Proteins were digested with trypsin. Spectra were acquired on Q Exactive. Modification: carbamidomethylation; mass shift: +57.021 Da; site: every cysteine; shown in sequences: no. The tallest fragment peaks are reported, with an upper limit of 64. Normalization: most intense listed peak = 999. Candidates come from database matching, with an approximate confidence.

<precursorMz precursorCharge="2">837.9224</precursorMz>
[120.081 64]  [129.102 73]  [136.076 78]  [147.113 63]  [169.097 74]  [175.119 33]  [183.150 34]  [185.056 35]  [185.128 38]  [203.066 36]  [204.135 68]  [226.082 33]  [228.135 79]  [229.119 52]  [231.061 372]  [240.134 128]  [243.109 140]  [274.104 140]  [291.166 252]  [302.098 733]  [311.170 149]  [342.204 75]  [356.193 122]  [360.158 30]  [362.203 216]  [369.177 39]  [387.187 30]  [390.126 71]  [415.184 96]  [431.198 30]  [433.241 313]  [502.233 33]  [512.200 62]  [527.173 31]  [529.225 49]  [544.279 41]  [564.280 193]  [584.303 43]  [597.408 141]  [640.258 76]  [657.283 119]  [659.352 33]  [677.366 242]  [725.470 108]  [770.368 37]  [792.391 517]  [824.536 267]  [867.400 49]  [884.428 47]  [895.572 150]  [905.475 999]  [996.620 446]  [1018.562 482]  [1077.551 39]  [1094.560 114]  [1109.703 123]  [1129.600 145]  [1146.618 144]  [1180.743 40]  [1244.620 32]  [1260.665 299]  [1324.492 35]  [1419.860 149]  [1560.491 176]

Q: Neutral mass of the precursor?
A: Taking the proton mass 1.00728 off the m/z and then multiplying by 2 gives 1673.830 Da.

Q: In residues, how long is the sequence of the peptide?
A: 16 amino acid residues.

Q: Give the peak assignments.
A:
- y_1, 147.11
- y_2, 204.14
- y_3, 291.17
- y_4, 362.20
- y_5, 433.24
- y_6, 564.28
- y_7, 677.37
- y_8, 792.39
- y_9, 905.48
- y_10, 1018.56
- y_11, 1146.62
- y_12, 1260.67
- b_2, 231.06
- b_3, 302.10
- b_4, 415.18
- b_5, 529.23
- b_6, 657.28
- b_7, 770.37
- y_1-H2O, 129.10
- y_7-H2O, 659.35
- y_11-NH3, 1129.60
- b_5-NH3, 512.20
- b_6-NH3, 640.26
- a_2, 203.07
- a_3, 274.10
- a_4, 387.19
- int AL, 185.13
- int LN, 228.14
- int ID, 229.12
- int NQ, 243.11
- int IID, 342.20
- int LNQ, 356.19
- int DLM, 360.16
- int DLMA, 431.20

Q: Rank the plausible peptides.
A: DDALNQIIDLMAASGK [0.99]
Further peaks fit a co-eluting peptide: QGNIIDGWPIPAAAITAVQPLVIR, charge 3, m/z 838.48; its peaks: y_1 175.12, y_5 597.41, y_6 725.47, y_7 824.54, b_8 884.43, y_8 895.57, y_9 996.62, b_10 1094.56, y_10 1109.70, y_11 1180.74, y_14 1419.86